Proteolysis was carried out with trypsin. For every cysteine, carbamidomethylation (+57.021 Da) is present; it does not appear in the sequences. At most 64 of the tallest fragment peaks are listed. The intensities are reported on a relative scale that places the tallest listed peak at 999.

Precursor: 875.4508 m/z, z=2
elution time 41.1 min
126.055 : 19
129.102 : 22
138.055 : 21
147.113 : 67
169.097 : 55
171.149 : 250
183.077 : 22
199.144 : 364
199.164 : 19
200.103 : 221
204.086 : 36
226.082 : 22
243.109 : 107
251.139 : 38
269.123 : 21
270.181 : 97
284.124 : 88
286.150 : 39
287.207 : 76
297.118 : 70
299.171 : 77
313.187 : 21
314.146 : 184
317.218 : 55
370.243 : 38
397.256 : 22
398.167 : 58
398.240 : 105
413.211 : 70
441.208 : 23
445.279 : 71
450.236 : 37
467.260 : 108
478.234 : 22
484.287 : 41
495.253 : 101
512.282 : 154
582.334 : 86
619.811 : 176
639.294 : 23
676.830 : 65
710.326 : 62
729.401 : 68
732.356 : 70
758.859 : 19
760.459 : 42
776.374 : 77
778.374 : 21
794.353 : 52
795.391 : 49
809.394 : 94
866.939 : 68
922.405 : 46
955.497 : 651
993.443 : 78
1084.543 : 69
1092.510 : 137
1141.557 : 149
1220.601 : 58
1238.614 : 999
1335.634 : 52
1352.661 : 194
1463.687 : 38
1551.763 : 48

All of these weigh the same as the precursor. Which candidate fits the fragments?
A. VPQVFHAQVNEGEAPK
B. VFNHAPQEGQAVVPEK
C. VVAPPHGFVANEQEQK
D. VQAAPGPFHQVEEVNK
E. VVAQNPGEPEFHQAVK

E
The b and y ion matches total 1 for A, 2 for B, 5 for C, 3 for D and 19 for E.

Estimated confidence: firm, 99%
Ion assignments: 1238.614 = y11 | 955.497 = y8 | 199.144 = b2 | 171.149 = a2 | 200.103 = AQ internal | 1352.661 = y12 | 314.146 = AQN internal | 619.811 = y11++ | 512.282 = b5 | 1141.557 = y10 | 243.109 = QN internal | 398.240 = b4 | 495.253 = b5-NH3 | 270.181 = b3 | 284.124 = PGE internal | 582.334 = y5 | 299.171 = VAQ internal | 776.374 = y14++ | 445.279 = y4 | 732.356 = y13-NH3++ | 413.211 = VAQN internal | 1084.543 = y9 | 729.401 = y6 | 866.939 = p-NH3++ | 147.113 = y1 | 676.830 = y12++ | 710.326 = PEFHQA internal | 1220.601 = y11-H2O | 398.167 = NPGE internal | 317.218 = y3 | 1335.634 = y12-NH3 | 795.391 = b8 | 1551.763 = y14 | 484.287 = a5 | 370.243 = a4 | 1463.687 = y13-NH3 | 129.102 = y1-H2O | 269.123 = NPG internal | 778.374 = b8-NH3